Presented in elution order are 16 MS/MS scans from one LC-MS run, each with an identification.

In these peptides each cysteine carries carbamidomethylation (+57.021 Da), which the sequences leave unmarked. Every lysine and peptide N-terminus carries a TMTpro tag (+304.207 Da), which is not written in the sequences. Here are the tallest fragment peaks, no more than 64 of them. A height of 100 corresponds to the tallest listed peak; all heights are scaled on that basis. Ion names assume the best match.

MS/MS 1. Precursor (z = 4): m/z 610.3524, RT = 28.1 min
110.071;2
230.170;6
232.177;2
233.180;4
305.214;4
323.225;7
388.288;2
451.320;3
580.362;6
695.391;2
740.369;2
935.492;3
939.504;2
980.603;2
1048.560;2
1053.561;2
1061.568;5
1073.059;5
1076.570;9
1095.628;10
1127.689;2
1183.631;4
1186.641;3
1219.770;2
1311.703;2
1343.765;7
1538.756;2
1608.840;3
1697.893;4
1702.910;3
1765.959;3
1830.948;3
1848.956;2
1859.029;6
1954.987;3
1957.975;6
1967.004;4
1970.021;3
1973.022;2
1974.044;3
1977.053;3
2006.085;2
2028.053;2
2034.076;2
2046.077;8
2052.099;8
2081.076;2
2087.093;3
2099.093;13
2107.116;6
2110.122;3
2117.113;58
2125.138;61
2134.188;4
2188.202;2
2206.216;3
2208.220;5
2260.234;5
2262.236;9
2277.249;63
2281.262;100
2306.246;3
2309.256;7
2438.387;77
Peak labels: 451.320 (y1 +K), 580.362 (y2 +E), 695.391 (y3 +D), 1127.689 (y4 +K), 1343.765 (y6 +SE), 980.603 (b3 +NKE), 1095.628 (b4 +D), 1311.703 (b6 +SE), 1859.029 (b8 +KD), 2438.387 (parent), 305.214 (tag ion)
Best match: NKEDSEKDEK 90%
Molecular formula: C80[13C]28H180N18[15N]8O35; Precursor error: -0.1 ppm; Explained intensity: 20%; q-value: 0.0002

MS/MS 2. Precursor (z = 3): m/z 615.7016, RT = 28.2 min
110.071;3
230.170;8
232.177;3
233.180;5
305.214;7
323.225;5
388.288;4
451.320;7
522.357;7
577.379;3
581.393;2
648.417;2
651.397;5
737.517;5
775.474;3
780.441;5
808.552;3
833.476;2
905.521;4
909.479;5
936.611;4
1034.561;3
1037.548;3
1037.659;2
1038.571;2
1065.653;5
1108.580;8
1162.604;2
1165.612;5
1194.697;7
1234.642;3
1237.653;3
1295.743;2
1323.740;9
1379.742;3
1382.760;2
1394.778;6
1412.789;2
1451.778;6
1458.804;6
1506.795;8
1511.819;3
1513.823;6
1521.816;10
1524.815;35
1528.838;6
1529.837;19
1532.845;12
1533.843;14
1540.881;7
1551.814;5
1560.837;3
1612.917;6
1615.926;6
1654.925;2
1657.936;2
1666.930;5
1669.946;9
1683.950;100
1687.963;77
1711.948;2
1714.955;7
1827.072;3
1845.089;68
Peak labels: 451.320 (y1 +K), 522.357 (y2 +A), 651.397 (y3 +E), 780.441 (y4 +E), 909.479 (y5 +E), 1037.548 (y6 +Q), 1108.580 (y7 +A), 737.517 (b1 +K), 808.552 (b2 +A), 936.611 (b3 +Q), 1065.653 (b4 +E), 1194.697 (b5 +E), 1323.740 (b6 +E), 1394.778 (b7 +A), 1037.659 (a4), 1295.743 (a6), 1845.089 (parent), 305.214 (tag ion)
Best match: KAQEEEAK 90%
Molecular formula: C62[13C]21H140N14[15N]6O25; Precursor error: +0.2 ppm; Explained intensity: 27%; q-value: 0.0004

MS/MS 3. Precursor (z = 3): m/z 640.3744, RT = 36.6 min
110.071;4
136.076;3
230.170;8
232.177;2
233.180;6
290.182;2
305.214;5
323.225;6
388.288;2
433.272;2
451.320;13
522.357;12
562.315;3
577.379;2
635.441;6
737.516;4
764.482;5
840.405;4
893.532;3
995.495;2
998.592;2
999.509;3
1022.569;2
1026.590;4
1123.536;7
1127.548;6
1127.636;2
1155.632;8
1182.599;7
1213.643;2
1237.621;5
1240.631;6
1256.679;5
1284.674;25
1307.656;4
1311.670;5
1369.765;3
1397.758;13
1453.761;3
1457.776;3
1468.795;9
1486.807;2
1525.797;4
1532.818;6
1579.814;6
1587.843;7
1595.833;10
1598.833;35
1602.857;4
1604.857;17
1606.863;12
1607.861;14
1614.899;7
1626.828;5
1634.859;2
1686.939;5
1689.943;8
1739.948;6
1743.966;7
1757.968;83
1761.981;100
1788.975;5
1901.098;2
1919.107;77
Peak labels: 451.320 (y1 +K), 522.357 (y2 +A), 635.441 (y3 +I), 764.482 (y4 +E), 893.532 (y5 +E), 1022.569 (y6 +E), 1182.599 (y7 +C), 737.516 (b1 +K), 1026.590 (b3 +CE), 1155.632 (b4 +E), 1284.674 (b5 +E), 1397.758 (b6 +I), 1468.795 (b7 +A), 998.592 (a3), 1127.636 (a4), 1256.679 (a5), 1369.765 (a6), 1919.107 (parent), 305.214 (tag ion)
Best match: KCEEEIAK 99%
Molecular formula: C65[13C]21H146N14[15N]6O25S; Precursor error: -0.1 ppm; Explained intensity: 32%; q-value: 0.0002

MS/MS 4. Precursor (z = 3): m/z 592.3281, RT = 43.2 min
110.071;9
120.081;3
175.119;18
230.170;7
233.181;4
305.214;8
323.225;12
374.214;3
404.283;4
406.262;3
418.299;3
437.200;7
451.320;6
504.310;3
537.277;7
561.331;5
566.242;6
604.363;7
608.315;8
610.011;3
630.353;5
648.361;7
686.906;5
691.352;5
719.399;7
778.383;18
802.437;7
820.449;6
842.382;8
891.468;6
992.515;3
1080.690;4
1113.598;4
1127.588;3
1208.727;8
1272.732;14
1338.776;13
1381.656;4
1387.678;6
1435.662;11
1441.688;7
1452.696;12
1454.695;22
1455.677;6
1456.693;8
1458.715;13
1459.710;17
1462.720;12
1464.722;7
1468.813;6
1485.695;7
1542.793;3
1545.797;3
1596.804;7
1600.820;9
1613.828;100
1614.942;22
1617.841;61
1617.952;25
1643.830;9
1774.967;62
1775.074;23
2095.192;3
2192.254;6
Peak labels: 175.119 (y1 +R), 437.200 (y3 +MM), 566.242 (y4 +E), 1127.588 (y6 +KE), 406.262 (b1 +T), 1080.690 (b4 +LEK), 1338.776 (b6 +EE), 1774.967 (parent), 305.214 (tag ion)
Best match: TLEKEEMMR 90%
Molecular formula: C63[13C]14H133N15[15N]4O23S2; Precursor error: +0.6 ppm; Explained intensity: 17%; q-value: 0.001

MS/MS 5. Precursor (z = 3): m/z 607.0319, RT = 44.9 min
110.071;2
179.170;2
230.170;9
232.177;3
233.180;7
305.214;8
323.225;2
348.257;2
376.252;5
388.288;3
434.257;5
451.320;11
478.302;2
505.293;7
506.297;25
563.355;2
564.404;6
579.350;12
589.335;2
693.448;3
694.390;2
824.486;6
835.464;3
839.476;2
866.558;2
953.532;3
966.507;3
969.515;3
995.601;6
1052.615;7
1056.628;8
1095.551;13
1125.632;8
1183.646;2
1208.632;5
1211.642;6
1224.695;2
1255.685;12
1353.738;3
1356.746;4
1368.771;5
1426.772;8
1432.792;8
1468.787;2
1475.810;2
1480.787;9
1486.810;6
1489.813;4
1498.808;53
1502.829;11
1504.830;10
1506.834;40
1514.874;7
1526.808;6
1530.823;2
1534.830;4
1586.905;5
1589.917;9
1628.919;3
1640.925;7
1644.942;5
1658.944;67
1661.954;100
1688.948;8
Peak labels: 451.320 (y1 +K), 564.404 (y2 +L), 693.448 (y3 +E), 824.486 (y4 +M), 953.532 (y5 +E), 434.257 (b1 +E), 866.558 (b2 +K), 995.601 (b3 +E), 1255.685 (b5 +ME), 1368.771 (b6 +L), 305.214 (tag ion)
Best match: EKEMELK 90%
Molecular formula: C62[13C]21H142N12[15N]6O23S; Precursor error: -0.2 ppm; Explained intensity: 11%; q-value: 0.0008

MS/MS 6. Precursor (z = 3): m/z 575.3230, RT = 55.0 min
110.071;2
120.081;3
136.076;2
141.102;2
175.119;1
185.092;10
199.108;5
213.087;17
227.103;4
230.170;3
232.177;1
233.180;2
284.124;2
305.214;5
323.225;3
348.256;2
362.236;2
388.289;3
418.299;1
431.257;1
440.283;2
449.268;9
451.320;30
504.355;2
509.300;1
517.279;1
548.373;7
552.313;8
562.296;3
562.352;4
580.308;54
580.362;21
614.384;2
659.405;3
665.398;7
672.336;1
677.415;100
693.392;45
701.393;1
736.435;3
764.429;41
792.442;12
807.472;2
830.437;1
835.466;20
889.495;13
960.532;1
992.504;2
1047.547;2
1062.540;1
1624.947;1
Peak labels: 451.320 (y1 +K), 580.362 (y2 +E), 677.415 (y3 +P), 792.442 (y4 +D), 889.495 (y5 +P), 960.532 (y6 +A), 362.236 (b1 +G), 449.268 (b2 +S), 580.308 (b3 +M), 693.392 (b4 +I), 764.429 (b5 +A), 835.466 (b6 +A), 1047.547 (b8 +PD), 562.352 (y2-H2O), 659.405 (y3-H2O), 431.257 (b2-H2O), 562.296 (b3-H2O), 552.313 (a3), 665.398 (a4), 736.435 (a5), 807.472 (a6), 185.092 (int. PD-CO), 199.108 (int. PE-CO), 213.087 (int. PD), 227.103 (int. PE), 284.124 (int. APD), 305.214 (tag ion)
Best match: GSMIAAPDPEK 99%
Molecular formula: C63[13C]14H128N14[15N]4O23S; Precursor error: +0.0 ppm; Explained intensity: 90%; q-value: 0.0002

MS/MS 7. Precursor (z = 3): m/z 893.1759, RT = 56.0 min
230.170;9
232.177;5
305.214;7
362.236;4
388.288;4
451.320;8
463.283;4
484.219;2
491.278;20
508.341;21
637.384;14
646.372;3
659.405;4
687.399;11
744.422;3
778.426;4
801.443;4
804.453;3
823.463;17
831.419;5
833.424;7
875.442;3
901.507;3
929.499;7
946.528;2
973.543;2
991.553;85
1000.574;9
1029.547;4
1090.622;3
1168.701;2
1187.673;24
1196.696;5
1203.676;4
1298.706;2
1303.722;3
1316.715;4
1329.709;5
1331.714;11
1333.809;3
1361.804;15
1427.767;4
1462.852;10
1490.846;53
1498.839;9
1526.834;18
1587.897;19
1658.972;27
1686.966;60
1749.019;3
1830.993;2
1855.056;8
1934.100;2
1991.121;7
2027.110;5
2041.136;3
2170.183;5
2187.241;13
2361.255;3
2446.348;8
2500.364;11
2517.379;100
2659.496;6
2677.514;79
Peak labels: 451.320 (y1 +K), 508.341 (y2 +G), 637.384 (y3 +E), 823.463 (y4 +W), 991.553 (y6 +PA), 1090.622 (y7 +V), 1187.673 (y8 +P), 1316.715 (y9 +E), 1749.019 (y10 +K), 1934.100 (y12 +GQ), 1991.121 (y13 +G), 2187.241 (y15 +PV), 362.236 (b1 +G), 491.278 (b2 +E), 687.399 (b4 +PV), 744.422 (b5 +G), 801.443 (b6 +G), 929.499 (b7 +Q), 1361.804 (b8 +K), 1490.846 (b9 +E), 1587.897 (b10 +P), 1686.966 (b11 +V), 1855.056 (b13 +PA), 2041.136 (b14 +W), 2170.183 (b15 +E), 973.543 (y6-H2O), 1298.706 (y9-H2O), 463.283 (a2), 659.405 (a4), 901.507 (a7), 1333.809 (a8), 1462.852 (a9), 1658.972 (a11), 2677.514 (parent), 484.219 (int. PAWE), 305.214 (tag ion)
Best match: GEPVGGQKEPVPAWEGK 99%
Molecular formula: C103[13C]21H196N24[15N]6O34; Precursor error: +0.1 ppm; Explained intensity: 68%; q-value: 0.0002

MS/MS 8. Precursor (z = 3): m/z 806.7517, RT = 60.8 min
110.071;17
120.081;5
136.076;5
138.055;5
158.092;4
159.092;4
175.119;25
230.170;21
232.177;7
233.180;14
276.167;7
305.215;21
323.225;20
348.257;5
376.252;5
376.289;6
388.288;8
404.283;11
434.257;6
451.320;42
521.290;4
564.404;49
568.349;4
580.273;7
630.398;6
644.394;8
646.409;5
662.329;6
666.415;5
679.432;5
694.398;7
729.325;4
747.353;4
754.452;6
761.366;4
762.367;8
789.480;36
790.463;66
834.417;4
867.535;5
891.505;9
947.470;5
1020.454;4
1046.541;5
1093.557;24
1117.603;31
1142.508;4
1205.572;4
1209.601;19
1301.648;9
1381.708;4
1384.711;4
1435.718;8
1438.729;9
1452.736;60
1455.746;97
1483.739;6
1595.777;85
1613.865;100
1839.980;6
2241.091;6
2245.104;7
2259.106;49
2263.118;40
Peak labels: 175.119 (y1 +R), 790.463 (y7), 891.505 (y8 +T), 1117.603 (y10 +PE), 580.273 (b2 +CD), 1301.648 (b5 +ECK), 158.092 (y1-NH3), 120.081 (immonium F), 305.215 (tag ion)
Best match: CDECKPETFGLQLGR 90%
Molecular formula: C91[13C]14H170N24[15N]4O32S2; Precursor error: +0.2 ppm; Explained intensity: 17%; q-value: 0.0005

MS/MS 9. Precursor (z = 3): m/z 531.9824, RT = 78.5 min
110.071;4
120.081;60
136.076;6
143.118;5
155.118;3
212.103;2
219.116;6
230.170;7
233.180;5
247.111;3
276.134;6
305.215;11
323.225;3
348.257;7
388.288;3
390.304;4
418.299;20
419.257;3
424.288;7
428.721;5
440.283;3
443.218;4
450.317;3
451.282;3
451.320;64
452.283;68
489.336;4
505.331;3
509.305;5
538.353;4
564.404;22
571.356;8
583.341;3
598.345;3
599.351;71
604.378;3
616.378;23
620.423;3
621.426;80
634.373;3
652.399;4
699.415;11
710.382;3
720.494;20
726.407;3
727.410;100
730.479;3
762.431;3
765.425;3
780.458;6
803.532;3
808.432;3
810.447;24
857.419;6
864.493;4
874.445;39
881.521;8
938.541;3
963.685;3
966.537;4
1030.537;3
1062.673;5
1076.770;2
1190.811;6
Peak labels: 451.320 (y1 +K), 564.404 (y2 +L), 621.426 (y3 +G), 720.494 (y4 +V), 452.283 (b1 +F), 599.351 (b2 +F), 727.410 (b3 +Q), 874.445 (b4 +M[+15.9949]), 1030.537 (b6 +VG), 803.532 (y5-CH4SO), 710.382 (b3-NH3), 810.447 (b4-CH4SO), 857.419 (b4-NH3), 966.537 (b6-CH4SO), 424.288 (a1), 571.356 (a2), 699.415 (a3), 219.116 (int. M[+15.9949]V-CO), 247.111 (int. M[+15.9949]V), 276.134 (int. FQ), 120.081 (immonium F), 305.215 (tag ion)
Best match: FFQM[+15.9949]VGLK 99%
Molecular formula: C63[13C]14H122N12[15N]4O17S; Precursor error: +0.5 ppm; Explained intensity: 75%; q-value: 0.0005

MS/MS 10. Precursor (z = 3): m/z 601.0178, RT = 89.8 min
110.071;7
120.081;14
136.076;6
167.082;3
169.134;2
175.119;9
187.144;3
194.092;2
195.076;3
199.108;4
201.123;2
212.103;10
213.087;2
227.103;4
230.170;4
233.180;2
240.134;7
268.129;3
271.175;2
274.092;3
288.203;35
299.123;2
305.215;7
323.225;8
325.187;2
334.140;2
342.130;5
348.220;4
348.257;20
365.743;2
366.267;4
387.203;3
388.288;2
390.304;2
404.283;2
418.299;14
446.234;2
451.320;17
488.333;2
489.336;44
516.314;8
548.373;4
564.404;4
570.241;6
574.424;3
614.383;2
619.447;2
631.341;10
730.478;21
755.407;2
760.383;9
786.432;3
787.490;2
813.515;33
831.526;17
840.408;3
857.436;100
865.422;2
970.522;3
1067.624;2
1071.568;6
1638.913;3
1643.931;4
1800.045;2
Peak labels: 175.119 (y1 +R), 288.203 (y2 +L), 516.314 (y4 +LD), 631.341 (y5 +D), 760.383 (y6 +E), 857.436 (y7 +P), 970.522 (y8 +I), 1071.568 (y9 +T), 418.299 (b1 +L), 489.336 (b2 +A), 730.478 (b4 +LQ), 831.526 (b5 +T), 271.175 (y2-NH3), 840.408 (y7-NH3), 813.515 (b5-H2O), 390.304 (a1), 574.424 (a3), 199.108 (int. PE-CO), 227.103 (int. PE), 342.130 (int. PED), 570.241 (int. PEDLD), 305.215 (tag ion)
Best match: LALQTIPEDLDLR 99%
Molecular formula: C74[13C]7H138N18[15N]2O25; Precursor error: -0.1 ppm; Explained intensity: 66%; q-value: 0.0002

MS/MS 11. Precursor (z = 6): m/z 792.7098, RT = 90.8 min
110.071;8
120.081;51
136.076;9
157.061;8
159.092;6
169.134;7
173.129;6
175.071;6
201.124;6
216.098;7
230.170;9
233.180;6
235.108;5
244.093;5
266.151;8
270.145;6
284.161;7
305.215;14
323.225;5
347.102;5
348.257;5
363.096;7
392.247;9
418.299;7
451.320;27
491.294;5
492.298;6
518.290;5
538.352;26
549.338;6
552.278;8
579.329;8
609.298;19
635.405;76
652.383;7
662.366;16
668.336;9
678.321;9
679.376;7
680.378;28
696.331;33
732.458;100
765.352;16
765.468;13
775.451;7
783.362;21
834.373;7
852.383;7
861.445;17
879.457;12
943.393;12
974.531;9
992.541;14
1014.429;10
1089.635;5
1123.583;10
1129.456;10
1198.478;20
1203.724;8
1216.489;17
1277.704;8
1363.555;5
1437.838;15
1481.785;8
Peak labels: 451.320 (y1 +K), 538.352 (y2 +S), 635.405 (y3 +P), 732.458 (y4 +P), 392.247 (b1 +S), 552.278 (b2 +C), 609.298 (b3 +G), 696.331 (b4 +S), 783.362 (b5 +S), 943.393 (b6 +C), 1014.429 (b7 +A), 1129.456 (b8 +D), 1216.489 (b9 +S), 1363.555 (b10 +F), 678.321 (b4-H2O), 765.352 (b5-H2O), 1198.478 (b9-H2O), 668.336 (a4), 157.061 (int. SS-H2O), 173.129 (int. SI-CO), 175.071 (int. SS), 201.124 (int. SI), 216.098 (int. SQ), 235.108 (int. SF), 266.151 (int. PVS-H2O), 284.161 (int. PVS), 347.102 (int. CAD), 363.096 (int. CSD), 120.081 (immonium F), 305.215 (tag ion)
Best match: SCGSSCADSFVSSSSSQPVSIFSTSQVGLSSLCSDEPPSK 90%
Molecular formula: C185[13C]14H318N48[15N]4O75S3; Precursor error: -0.6 ppm; Explained intensity: 65%; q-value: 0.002

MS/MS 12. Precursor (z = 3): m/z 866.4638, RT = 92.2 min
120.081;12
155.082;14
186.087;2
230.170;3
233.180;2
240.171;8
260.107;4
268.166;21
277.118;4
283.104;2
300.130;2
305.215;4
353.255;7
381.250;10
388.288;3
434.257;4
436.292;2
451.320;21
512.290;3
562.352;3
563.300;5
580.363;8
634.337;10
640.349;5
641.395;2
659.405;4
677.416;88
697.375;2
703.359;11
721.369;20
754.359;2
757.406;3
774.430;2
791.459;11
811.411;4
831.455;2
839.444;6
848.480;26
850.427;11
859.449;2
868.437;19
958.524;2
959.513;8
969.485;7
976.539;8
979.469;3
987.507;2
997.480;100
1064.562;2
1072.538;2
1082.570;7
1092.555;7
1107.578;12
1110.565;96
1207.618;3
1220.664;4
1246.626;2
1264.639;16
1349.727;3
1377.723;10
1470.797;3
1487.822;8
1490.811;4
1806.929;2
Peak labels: 451.320 (y1 +K), 580.363 (y2 +E), 677.416 (y3 +P), 791.459 (y4 +N), 848.480 (y5 +G), 976.539 (y6 +Q), 1107.578 (y7 +M), 1220.664 (y8 +L), 1487.822 (y11 +PGL), 1082.570 (y17^2), 434.257 (b1 +E), 563.300 (b2 +E), 634.337 (b3 +A), 721.369 (b4 +S), 868.437 (b5 +F), 997.480 (b6 +E), 1110.565 (b7 +L), 1207.618 (b8 +P), 1264.639 (b9 +G), 1377.723 (b10 +L), 1490.811 (b11 +L), 1806.929 (b14 +MQG), 562.352 (y2-H2O), 659.405 (y3-H2O), 774.430 (y4-NH3), 831.455 (y5-NH3), 958.524 (y6-H2O), 959.513 (y6-NH3), 1470.797 (y11-NH3), 703.359 (b4-H2O), 850.427 (b5-H2O), 979.469 (b6-H2O), 1092.555 (b7-H2O), 1246.626 (b9-H2O), 969.485 (a6), 1349.727 (a10), 155.082 (int. PG), 186.087 (int. QG), 260.107 (int. MQ), 268.166 (int. LPG), 277.118 (int. FE), 300.130 (int. QGN), 381.250 (int. LPGL), 512.290 (int. PGLLM), 640.349 (int. PGLLMQ), 120.081 (immonium F), 305.215 (tag ion)
Best match: EEASFELPGLLMQGNPEK 99%
Molecular formula: C103[13C]14H187N23[15N]4O36S; Precursor error: -0.3 ppm; Explained intensity: 92%; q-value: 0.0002

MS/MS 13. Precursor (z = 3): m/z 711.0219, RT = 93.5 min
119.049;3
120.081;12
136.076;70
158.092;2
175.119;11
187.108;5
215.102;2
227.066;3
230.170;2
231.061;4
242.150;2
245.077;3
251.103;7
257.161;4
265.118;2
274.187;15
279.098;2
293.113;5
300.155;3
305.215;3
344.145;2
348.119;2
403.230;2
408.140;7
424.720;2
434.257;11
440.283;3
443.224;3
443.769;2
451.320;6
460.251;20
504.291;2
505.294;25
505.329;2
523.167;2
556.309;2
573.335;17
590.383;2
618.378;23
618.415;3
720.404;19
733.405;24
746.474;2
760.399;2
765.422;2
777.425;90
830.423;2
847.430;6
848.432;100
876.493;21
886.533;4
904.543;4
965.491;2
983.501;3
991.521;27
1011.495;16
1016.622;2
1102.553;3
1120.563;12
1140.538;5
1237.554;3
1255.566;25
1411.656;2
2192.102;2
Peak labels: 175.119 (y1 +R), 274.187 (y2 +V), 403.230 (y3 +E), 460.251 (y4 +G), 573.335 (y5 +I), 720.404 (y6 +F), 777.425 (y7 +G), 876.493 (y8 +V), 991.521 (y9 +D), 1120.563 (y10 +E), 434.257 (b1 +E), 505.294 (b2 +A), 618.378 (b3 +L), 733.405 (b4 +D), 848.432 (b5 +D), 1011.495 (b6 +Y), 1140.538 (b7 +E), 1255.566 (b8 +D), 1411.656 (b10 +VG), 158.092 (y1-NH3), 257.161 (y2-NH3), 443.224 (y4-NH3), 556.309 (y5-NH3), 760.399 (y7-NH3), 1102.553 (y10-H2O), 830.423 (b5-H2O), 1237.554 (b8-H2O), 590.383 (a3), 983.501 (a6), 187.108 (int. DV-CO), 215.102 (int. DV), 227.066 (int. ED-H2O), 231.061 (int. DD), 245.077 (int. ED), 251.103 (int. DY-CO), 265.118 (int. YE-CO), 279.098 (int. DY), 293.113 (int. YE), 300.155 (int. ALD), 344.145 (int. LDD), 408.140 (int. DYE), 523.167 (int. DDYE), 120.081 (immonium F), 136.076 (immonium Y), 305.215 (tag ion)
Best match: EALDDYEDVGFIGEVR 99%
Molecular formula: C88[13C]7H144N20[15N]2O33; Precursor error: -0.1 ppm; Explained intensity: 92%; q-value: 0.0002

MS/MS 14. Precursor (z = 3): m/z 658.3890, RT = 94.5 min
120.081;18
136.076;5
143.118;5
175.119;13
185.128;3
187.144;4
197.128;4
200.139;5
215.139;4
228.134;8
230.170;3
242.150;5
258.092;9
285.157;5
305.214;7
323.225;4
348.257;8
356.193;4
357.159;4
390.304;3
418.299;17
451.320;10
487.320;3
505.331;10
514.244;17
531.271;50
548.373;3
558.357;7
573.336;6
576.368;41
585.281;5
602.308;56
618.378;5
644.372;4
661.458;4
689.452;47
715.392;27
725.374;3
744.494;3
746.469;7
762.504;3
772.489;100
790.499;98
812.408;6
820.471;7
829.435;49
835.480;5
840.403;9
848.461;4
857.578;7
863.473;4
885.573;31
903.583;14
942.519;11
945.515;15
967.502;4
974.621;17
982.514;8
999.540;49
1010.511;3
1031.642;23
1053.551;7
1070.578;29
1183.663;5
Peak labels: 175.119 (y1 +R), 531.271 (y4 +PCV), 602.308 (y5 +A), 715.392 (y6 +I), 829.435 (y7 +N), 942.519 (y8 +L), 999.540 (y9 +G), 1070.578 (y10 +A), 1183.663 (y11 +I), 418.299 (b1 +I), 505.331 (b2 +S), 576.368 (b3 +A), 689.452 (b4 +L), 790.499 (b5 +T), 903.583 (b6 +I), 974.621 (b7 +A), 1031.642 (b8 +G), 514.244 (y4-NH3), 585.281 (y5-NH3), 812.408 (y7-NH3), 982.514 (y9-NH3), 1053.551 (y10-NH3), 487.320 (b2-H2O), 558.357 (b3-H2O), 772.489 (b5-H2O), 885.573 (b6-H2O), 390.304 (a1), 548.373 (a3), 661.458 (a4), 762.504 (a5), 185.128 (int. AL), 187.144 (int. LT-CO), 197.128 (int. LT-H2O), 200.139 (int. LN-CO), 215.139 (int. LT), 228.134 (int. LN), 242.150 (int. IAG), 258.092 (int. PC), 285.157 (int. GLN), 356.193 (int. AGLN), 357.159 (int. PCV), 305.214 (tag ion)
Best match: ISALTIAGLNIAPCVR 99%
Molecular formula: C81[13C]7H154N22[15N]2O24S; Precursor error: -0.6 ppm; Explained intensity: 85%; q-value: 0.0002

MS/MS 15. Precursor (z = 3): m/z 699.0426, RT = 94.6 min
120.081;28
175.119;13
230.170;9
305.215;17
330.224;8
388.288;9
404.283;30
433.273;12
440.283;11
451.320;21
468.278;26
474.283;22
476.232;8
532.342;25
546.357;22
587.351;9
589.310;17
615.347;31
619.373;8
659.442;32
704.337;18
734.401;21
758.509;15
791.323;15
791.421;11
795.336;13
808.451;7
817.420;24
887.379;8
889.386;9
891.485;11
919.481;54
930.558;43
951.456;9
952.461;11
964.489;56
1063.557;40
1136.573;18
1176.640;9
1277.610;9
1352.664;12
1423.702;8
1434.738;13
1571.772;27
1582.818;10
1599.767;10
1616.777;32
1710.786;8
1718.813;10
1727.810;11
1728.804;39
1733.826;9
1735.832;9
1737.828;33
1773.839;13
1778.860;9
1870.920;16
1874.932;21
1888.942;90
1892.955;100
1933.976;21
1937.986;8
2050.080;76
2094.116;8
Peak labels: 175.119 (y1 +R), 474.283 (y3 +WI), 589.310 (y4 +D), 704.337 (y5 +D), 817.420 (y6 +I), 964.489 (y7 +F), 1063.557 (y8 +V), 1176.640 (y9 +I), 404.283 (b1 +V), 532.342 (b2 +Q), 619.373 (b3 +S), 734.401 (b4 +D), 791.421 (b5 +G), 919.481 (b6 +Q), 891.485 (a6), 120.081 (immonium F), 305.215 (tag ion)
Best match: VQSDGQIVFIDDWIR 99%
Molecular formula: C89[13C]7H148N22[15N]2O28; Precursor error: -0.5 ppm; Explained intensity: 30%; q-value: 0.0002

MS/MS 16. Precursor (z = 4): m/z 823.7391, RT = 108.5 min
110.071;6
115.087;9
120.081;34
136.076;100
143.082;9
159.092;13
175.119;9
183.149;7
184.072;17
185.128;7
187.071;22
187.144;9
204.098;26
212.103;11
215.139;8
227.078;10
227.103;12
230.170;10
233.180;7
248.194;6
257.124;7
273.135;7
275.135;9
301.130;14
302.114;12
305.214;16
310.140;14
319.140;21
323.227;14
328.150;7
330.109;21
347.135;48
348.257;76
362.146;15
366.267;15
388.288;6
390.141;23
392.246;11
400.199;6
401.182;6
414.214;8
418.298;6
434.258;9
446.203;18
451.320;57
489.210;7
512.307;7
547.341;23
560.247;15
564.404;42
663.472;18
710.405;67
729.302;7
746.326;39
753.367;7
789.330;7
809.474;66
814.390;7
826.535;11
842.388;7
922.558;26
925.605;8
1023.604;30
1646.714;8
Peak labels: 451.320 (y1 +K), 564.404 (y2 +I), 663.472 (y3 +V), 826.535 (y4 +Y), 925.605 (y5 +V), 434.258 (b1 +E), 547.341 (b2 +I), 710.405 (b3 +Y), 809.474 (b4 +V), 922.558 (b5 +I), 1023.604 (b6 +T), 187.144 (int. IT-CO), 215.139 (int. IT), 227.103 (int. PE), 310.140 (int. TPE-H2O), 328.150 (int. TPE), 120.081 (immonium F), 136.076 (immonium Y), 305.214 (tag ion)
Best match: EIYVITPETFSTISVVGLIVYVIK 90%
Molecular formula: C145[13C]14H257N27[15N]4O42; Precursor error: -0.2 ppm; Explained intensity: 47%; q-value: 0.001

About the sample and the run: Source species: Rattus norvegicus. Sample details: material: hippocampus; time: aged (70 weeks old at start); tmt mix: ethanol gavage and water gavage rats; fraction: 1. Protein cleavage by trypsin. Instrument for these spectra: Q Exactive HF.